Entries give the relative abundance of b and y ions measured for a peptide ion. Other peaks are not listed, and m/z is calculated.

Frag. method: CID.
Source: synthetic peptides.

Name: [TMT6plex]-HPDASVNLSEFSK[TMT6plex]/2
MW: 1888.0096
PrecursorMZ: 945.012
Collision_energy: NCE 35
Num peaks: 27
367.229 46 b1
376.276 7 y1
463.308 9 y2
464.282 2 b2
532.290 1 b8 2+
579.309 48 b3
610.376 20 y3
640.328 1 b10 2+
650.346 7 b4
737.378 5 b5
739.419 8 y4
757.378 2 b12 2+
761.901 6 y12 2+
826.451 27 y5
836.446 8 b6
950.489 3 b7
1053.578 16 y7
1063.573 9 b8
1150.605 3 b9
1152.646 9 y8
1239.678 11 y9
1279.648 8 b10
1310.715 66 y10
1425.742 5 y11
1426.716 6 b11
1513.748 2 b12
1522.795 100 y12

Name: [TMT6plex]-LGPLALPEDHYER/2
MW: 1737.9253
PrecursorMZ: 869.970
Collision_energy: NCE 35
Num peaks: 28
343.254 9 b1
400.276 9 b2
467.225 1 y3
473.207 2 y7 2+
497.328 1 b3
529.749 1 y8 2+
604.284 100 y4
610.413 12 b4
636.861 5 b10 2+
670.336 1 y11 2+
681.450 24 b5
698.846 4 y12 2+
718.393 4 b11 2+
719.311 13 y5
782.914 5 b12 2+
794.534 38 b6
848.353 10 y6
945.406 29 y7
1020.629 12 b8
1058.490 12 y8
1129.527 9 y9
1135.656 73 b9
1242.611 1 y10
1272.715 2 b10
1339.664 12 y11
1396.686 22 y12
1435.778 1 b11
1564.821 10 b12

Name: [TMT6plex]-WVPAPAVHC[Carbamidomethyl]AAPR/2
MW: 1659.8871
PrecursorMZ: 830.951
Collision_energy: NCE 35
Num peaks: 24
416.250 33 b1
489.751 2 y9 2+
515.318 37 b2
525.269 1 y10 2+
544.316 1 b8 2+
574.277 5 y5
623.330 3 y12 2+
624.331 2 b9 2+
659.850 4 b10 2+
683.408 8 b4
695.369 4 b11 2+
711.336 4 y6
743.895 2 b12 2+
810.404 10 y7
851.498 2 b6
950.566 3 b7
978.494 10 y9
1049.531 3 y10
1087.625 2 b8
1146.584 100 y11
1245.652 13 y12
1247.656 1 b9
1389.730 2 b11
1486.783 3 b12

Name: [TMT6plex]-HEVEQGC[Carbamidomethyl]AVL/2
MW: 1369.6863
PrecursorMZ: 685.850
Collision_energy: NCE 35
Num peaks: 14
426.724 3 b5 2+
455.235 5 b6 2+
496.272 1 b2
535.250 16 b7 2+
570.769 100 b8 2+
595.340 4 b3
620.303 83 b9 2+
647.318 2 y6
724.383 5 b4
776.361 1 y7
852.441 5 b5
909.463 2 b6
1069.493 2 b7
1140.531 3 b8

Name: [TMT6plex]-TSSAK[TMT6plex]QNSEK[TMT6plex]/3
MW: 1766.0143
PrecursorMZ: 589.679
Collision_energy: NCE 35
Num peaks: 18
331.218 21 b1
376.276 53 y1
417.730 6 y5 2+
418.250 9 b2
467.292 47 b5 2+
505.318 24 y2
531.321 53 b6 2+
576.319 18 b4
592.350 6 y3
596.359 12 y6 2+
631.877 47 y7 2+
675.393 35 y8 2+
696.380 68 b9 2+
706.393 35 y4
718.909 100 y9 2+
834.452 18 y5
933.577 3 b5
1061.635 3 b6

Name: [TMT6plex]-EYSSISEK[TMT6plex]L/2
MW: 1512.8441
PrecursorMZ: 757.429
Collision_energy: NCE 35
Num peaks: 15
359.213 37 b1
489.360 41 y2
522.276 21 b2
609.308 19 b3
618.402 12 y3
691.882 100 b8 2+
696.340 24 b4
705.434 44 y4
809.424 22 b5
818.518 14 y5
896.456 13 b6
905.551 21 y6
992.583 32 y7
1025.499 28 b7
1155.646 39 y8

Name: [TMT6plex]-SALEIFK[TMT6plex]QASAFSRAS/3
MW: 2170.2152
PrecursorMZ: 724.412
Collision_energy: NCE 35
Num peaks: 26
317.202 9 b1
388.239 13 b2
420.220 9 y4
462.730 2 y9 2+
501.323 15 b3
567.289 11 y5
624.392 74 b7 2+
630.366 47 b4
638.326 28 y6
641.359 15 y10 2+
688.421 100 b8 2+
714.893 21 y11 2+
743.450 21 b5
767.456 36 b10 2+
771.435 51 y12 2+
796.395 28 y8
802.974 45 b11 2+
835.957 32 y13 2+
876.508 30 b12 2+
890.518 17 b6
892.499 30 y14 2+
920.024 23 b13 2+
924.453 21 y9
928.017 38 y15 2+
998.075 9 b14 2+
1428.780 2 y11

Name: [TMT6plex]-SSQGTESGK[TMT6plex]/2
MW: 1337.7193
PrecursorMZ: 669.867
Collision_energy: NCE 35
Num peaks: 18
317.202 29 b1
375.713 10 y5 2+
376.276 48 y1
404.234 33 b2
433.297 43 y2
511.769 10 y8 2+
520.329 100 y3
532.293 52 b3
589.314 43 b4
649.372 43 y4
690.362 38 b5
750.419 24 y5
807.441 100 y6
819.405 95 b6
906.437 29 b7
935.500 29 y7
963.458 14 b8
1022.532 76 y8

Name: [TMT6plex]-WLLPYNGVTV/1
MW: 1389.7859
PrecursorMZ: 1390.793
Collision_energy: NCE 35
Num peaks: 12
416.250 10 b1
529.334 38 b2
642.418 100 b3
739.470 2 b4
749.383 25 y7
862.467 11 y8
902.534 14 b5
975.551 3 y9
1016.577 26 b6
1073.598 24 b7
1172.667 79 b8
1273.714 36 b9

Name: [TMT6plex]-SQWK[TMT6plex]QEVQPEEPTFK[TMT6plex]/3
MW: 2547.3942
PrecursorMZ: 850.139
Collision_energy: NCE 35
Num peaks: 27
376.276 5 y1
445.261 1 b2
494.803 1 b4 2+
523.344 3 y2
538.795 6 y7 2+
558.832 4 b5 2+
623.353 26 b6 2+
624.392 7 y3
631.340 1 b3
672.887 33 b7 2+
721.445 33 y4
736.917 100 b8 2+
785.443 2 b9 2+
914.486 15 b11 2+
959.538 2 y12 2+
963.012 1 b12 2+
979.530 2 y6
988.598 1 b4
1052.578 3 y13 2+
1076.583 33 y7
1087.070 2 b14 2+
1116.657 2 b5
1204.641 4 y8
1245.699 2 b6
1303.710 2 y9
1344.768 4 b7
1472.826 6 b8

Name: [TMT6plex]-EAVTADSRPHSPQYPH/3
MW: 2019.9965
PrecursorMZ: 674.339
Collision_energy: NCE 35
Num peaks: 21
253.130 10 y2
359.213 1 b1
416.193 2 y3
430.250 1 b2
529.318 3 b3
530.285 11 b8 2+
603.294 67 y10 2+
630.366 3 b4
641.304 7 y5
647.341 9 b10 2+
660.808 2 y11 2+
690.857 11 b11 2+
701.403 1 b5
728.336 3 y6
796.384 1 y14 2+
803.413 32 b13 2+
816.430 54 b6
831.903 2 y15 2+
884.944 100 b14 2+
933.471 3 b15 2+
962.448 4 y8

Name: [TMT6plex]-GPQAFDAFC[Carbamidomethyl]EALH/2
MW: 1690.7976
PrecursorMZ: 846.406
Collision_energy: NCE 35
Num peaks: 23
269.161 6 y2
287.192 3 b1
340.198 6 y3
469.241 3 y4
512.303 14 b3
555.240 5 y9 2+
583.340 26 b4
590.758 1 y10 2+
629.271 7 y5
654.788 2 y11 2+
703.314 7 y12 2+
730.409 27 b5
776.340 7 y6
916.473 49 b7
962.404 5 y8
1063.541 57 b8
1109.472 4 y9
1180.509 4 y10
1223.572 10 b9
1352.614 19 b10
1405.620 5 y12
1423.651 40 b11
1536.735 100 b12

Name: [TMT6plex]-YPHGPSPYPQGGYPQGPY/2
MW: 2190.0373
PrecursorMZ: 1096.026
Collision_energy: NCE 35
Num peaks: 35
336.155 3 y3
393.234 10 b1
561.267 57 y5
627.345 25 b3
677.343 5 b10 2+
684.367 9 b4
705.854 4 b11 2+
724.330 8 y6
734.365 13 b12 2+
781.352 2 y7
815.896 57 b13 2+
838.373 4 y8
851.386 3 y16 2+
864.423 6 b14 2+
868.451 14 b6
899.913 3 y17 2+
928.452 65 b15 2+
956.963 49 b16 2+
965.504 1 b7
966.432 1 y9
1005.489 6 b17 2+
1063.484 46 y10
1128.568 63 b8
1225.620 1 b9
1226.548 1 y11
1323.600 11 y12
1353.679 20 b10
1410.632 9 y13
1467.722 11 b12
1507.685 4 y14
1564.707 17 y15
1630.785 100 b13
1798.818 12 y17
1855.896 1 b15
1912.918 1 b16

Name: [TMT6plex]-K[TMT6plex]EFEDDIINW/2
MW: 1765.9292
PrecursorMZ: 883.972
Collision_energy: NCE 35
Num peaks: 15
319.140 3 y2
432.224 2 y3
554.308 26 b5 2+
587.428 3 b1
611.821 100 b6 2+
668.363 51 b7 2+
716.471 5 b2
724.906 58 b8 2+
781.927 65 b9 2+
863.539 3 b3
992.582 3 b4
1107.609 7 b5
1222.636 8 b6
1335.720 11 b7
1448.804 15 b8